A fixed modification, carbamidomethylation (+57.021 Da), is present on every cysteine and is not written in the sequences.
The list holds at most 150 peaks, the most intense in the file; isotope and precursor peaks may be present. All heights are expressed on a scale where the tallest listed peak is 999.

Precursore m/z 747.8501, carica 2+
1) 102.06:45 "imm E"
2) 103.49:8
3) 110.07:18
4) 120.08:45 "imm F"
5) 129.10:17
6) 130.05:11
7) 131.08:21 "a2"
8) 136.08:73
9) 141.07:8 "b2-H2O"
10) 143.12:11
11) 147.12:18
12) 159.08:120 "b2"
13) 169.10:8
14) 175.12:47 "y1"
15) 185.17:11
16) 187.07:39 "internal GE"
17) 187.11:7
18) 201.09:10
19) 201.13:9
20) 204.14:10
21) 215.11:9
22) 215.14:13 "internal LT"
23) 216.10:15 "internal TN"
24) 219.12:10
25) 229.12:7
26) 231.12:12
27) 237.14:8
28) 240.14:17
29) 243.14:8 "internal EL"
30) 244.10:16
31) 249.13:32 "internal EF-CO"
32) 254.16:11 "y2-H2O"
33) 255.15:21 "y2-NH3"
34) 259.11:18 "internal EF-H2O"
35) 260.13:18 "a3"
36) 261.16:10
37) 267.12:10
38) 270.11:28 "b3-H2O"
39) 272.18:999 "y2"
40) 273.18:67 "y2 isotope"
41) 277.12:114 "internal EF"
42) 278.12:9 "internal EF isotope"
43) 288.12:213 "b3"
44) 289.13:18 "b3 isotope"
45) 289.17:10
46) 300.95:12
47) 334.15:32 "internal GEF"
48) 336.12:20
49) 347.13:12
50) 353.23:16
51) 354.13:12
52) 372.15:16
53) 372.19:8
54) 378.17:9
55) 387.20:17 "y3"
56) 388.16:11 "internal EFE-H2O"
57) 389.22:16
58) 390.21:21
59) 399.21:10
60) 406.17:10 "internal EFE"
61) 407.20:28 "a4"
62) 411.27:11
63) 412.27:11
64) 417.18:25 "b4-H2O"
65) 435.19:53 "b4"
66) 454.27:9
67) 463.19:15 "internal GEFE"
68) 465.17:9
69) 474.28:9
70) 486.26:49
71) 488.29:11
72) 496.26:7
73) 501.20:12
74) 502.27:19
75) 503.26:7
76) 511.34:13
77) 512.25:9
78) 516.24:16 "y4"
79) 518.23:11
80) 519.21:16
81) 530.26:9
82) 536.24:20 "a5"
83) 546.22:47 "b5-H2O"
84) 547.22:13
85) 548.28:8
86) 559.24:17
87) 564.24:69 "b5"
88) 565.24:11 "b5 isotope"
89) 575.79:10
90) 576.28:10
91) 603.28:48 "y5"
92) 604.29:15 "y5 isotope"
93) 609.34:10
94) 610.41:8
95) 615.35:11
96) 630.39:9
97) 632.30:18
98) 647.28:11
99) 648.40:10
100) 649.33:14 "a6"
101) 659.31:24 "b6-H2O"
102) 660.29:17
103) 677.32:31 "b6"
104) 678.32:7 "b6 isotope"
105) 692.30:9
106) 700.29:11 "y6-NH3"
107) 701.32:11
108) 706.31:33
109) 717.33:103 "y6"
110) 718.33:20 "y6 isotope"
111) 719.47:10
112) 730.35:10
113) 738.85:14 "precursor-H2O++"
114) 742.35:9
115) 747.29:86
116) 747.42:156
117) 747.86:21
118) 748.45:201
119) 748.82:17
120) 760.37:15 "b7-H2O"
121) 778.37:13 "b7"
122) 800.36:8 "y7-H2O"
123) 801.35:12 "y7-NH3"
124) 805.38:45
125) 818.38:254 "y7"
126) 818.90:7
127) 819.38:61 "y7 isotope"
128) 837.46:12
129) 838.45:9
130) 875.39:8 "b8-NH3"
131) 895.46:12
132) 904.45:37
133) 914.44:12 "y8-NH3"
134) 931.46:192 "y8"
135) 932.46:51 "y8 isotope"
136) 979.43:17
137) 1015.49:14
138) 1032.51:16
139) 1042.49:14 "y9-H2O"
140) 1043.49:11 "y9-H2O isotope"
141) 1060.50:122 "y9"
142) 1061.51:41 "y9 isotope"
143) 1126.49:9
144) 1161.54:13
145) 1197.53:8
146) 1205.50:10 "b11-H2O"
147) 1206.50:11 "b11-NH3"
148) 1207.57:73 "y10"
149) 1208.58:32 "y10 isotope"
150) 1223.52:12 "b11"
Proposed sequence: TGEFELTNSEDPR
Certainty: near certain
Elemental formula: C62H95N17O26
Matched intensity: 69%
Cleavages seen: 11 of 12
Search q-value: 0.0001
Probably mixed in: DGYEQVVFCHDK [z=2] - 147.12 -> y1 | 336.12 -> b3 | 399.21 -> y3 | 465.17 -> b4 | 559.24 -> y4 | 692.30 -> b6 | 706.31 -> y5 | 805.38 -> y6 | 904.45 -> y7 | 1032.51 -> y8

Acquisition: Conditions of this sample: material: bacterial cells; medium: meat simulation medium; time: exponential growth phase. Protein cleavage by trypsin. Measured on Q Exactive HF-X (HCD).